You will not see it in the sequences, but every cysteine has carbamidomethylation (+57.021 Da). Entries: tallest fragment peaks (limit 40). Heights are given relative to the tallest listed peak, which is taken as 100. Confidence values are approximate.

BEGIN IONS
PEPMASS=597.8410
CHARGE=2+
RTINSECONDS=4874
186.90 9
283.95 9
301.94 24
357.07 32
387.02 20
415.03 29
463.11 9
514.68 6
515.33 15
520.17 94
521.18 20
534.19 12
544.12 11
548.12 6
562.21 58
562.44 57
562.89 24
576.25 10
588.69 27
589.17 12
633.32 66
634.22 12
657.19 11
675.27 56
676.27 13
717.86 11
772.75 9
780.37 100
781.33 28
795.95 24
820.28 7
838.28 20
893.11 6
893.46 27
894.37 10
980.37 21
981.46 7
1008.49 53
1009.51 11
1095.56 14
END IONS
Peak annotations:
m/z 186.90: b2
m/z 283.95: b3-18
m/z 301.94: b3
m/z 357.07: y3
m/z 415.03: b4
m/z 520.17: y4
m/z 521.18: y4+i
m/z 534.19: a5
m/z 544.12: b5-18
m/z 548.12: y9^2
m/z 562.21: b5
m/z 588.69: precursor-18^2
m/z 633.32: y5
m/z 634.22: y5+i
m/z 657.19: b6-18
m/z 675.27: b6
m/z 676.27: b6+i
m/z 780.37: y6
m/z 781.33: y6+i
m/z 820.28: b7-18
m/z 838.28: b7
m/z 893.46: y7
m/z 894.37: y7+i
m/z 1008.49: y8
m/z 1009.51: y8+i
m/z 1095.56: y9
Proposed peptide: VSDLFIYPLK
Estimated probability: 0.99
Other possibilities: none found
PTMs: none | Molecular formula: C59H91N11O15 | Calculated monoisotopic mass: 1193.6696 Da | Precursor mass error: -1.8 ppm | Explained intensity: 77% | Backbone bonds with an ion: 7 of 9 | Order taken from the database: P8-K10

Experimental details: Sample organism: Rhizobium cf. leguminosarum. Enzymatic digestion was performed using trypsin. MS2 spectra: CID, acquired on LTQ Orbitrap Elite. Fragment tolerance: 0.5 m/z.